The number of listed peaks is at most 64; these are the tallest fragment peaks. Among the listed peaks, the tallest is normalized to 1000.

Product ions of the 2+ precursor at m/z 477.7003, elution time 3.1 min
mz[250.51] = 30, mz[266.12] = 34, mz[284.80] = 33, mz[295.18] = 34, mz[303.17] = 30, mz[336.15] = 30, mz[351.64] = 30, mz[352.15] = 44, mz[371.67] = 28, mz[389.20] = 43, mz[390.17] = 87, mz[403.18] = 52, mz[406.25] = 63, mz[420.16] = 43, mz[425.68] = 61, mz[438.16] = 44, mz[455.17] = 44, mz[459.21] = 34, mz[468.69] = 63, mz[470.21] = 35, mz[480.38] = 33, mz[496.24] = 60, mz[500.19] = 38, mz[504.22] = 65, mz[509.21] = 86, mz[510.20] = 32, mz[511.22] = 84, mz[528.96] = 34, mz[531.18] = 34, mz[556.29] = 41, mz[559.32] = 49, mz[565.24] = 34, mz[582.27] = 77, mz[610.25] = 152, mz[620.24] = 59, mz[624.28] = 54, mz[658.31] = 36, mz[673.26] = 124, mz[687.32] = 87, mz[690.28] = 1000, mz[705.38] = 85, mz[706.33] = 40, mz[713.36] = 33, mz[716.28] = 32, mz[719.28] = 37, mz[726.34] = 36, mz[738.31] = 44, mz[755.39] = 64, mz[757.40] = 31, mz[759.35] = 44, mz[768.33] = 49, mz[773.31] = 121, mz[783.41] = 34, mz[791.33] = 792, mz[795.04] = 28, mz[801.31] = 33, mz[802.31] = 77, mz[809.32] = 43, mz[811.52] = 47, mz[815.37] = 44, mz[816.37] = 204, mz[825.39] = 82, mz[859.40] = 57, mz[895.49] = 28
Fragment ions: y3 +HAY at 390.17; y4 +N at 504.22; y6 +GE at 690.28; y7 +T at 791.33; b6++ at 351.64; b7 +A at 773.31; y6-NH3 at 673.26; p-H2O++ at 468.69
Putative IDs:
  YTGENHAY (99%)
Modifications: none
Protein match: 40S ribosomal protein S21 (PDIGIT_LOCUS8004, A0A9W4UFA6)
Residues: 45-52
Taxon: Periconia digitata
Precursor neutral mass: 953.386 Da
Stretches of unproven order: G3-E4

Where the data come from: The biological source of the sample is Periconia digitata. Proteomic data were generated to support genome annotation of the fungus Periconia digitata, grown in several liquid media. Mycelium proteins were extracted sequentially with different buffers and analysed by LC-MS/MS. Experimental condition: strain: Y3 (CNCM I-4278); material: mycelium. Proteolytic enzyme: trypsin. The measurements were made on timsTOF Pro.